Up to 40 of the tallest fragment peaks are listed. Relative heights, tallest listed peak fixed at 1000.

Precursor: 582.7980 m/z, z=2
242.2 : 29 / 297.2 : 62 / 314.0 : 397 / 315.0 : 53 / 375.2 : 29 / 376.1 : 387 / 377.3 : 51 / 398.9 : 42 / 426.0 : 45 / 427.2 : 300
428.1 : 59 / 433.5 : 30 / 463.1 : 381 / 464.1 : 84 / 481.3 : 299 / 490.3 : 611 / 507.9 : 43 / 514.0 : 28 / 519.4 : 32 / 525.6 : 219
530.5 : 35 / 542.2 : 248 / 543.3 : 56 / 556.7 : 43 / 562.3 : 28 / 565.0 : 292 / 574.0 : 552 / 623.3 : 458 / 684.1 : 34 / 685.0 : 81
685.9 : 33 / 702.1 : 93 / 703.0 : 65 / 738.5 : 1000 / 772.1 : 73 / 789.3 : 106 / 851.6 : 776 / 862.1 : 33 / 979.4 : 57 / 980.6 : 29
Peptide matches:
1. NAQLDC(+57.02)SK(+229.16) (confidence 0.99)
Modified residues: carbamidomethylation on C6 and a TMT 6/10/11-plex tag on K8; Elemental formula: C44[13C]4H82N13[15N]O17S; Monoisotopic mass: 1163.5808 Da; Mass error: +0.6 ppm; Matched intensity: 89%; Bonds covered: 7 of 7; Neutral mass: 1163.581 Da; Stretches of unproven order: none
Peak labels:
242.2 : 29 (?) / 297.2 : 62 (b3-NH3+) / 314.0 : 397 (b3+) / 315.0 : 53 (?) / 375.2 : 29 (?) / 376.1 : 387 (y1+) / 377.3 : 51 (y1+ M+1) / 398.9 : 42 (?) / 426.0 : 45 (?) / 427.2 : 300 (b4+)
428.1 : 59 (b4+ M+1) / 433.5 : 30 (?) / 463.1 : 381 (y2+) / 464.1 : 84 (y2+ M+1) / 481.3 : 299 (y6-H2O++) / 490.3 : 611 (y6++) / 507.9 : 43 (?) / 514.0 : 28 (?) / 519.4 : 32 (?) / 525.6 : 219 (y7++)
530.5 : 35 (?) / 542.2 : 248 (b5+) / 543.3 : 56 (b5+ M+1) / 556.7 : 43 (?) / 562.3 : 28 (?) / 565.0 : 292 (?) / 574.0 : 552 (prec-H2O++) / 623.3 : 458 (y3+) / 684.1 : 34 (b6-H2O+) / 685.0 : 81 (b6-NH3+)
685.9 : 33 (b6-NH3+ M+1) / 702.1 : 93 (b6+) / 703.0 : 65 (?) / 738.5 : 1000 (y4+) / 772.1 : 73 (b7-NH3+) / 789.3 : 106 (b7+) / 851.6 : 776 (y5+) / 862.1 : 33 (?) / 979.4 : 57 (y6+) / 980.6 : 29 (y6+ M+1)

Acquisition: The study's record names Homo sapiens and Mus musculus. Protease for the digest: trypsin. Fragmentation technique: CID. MS2 resolution: low (0.5 m/z tolerance).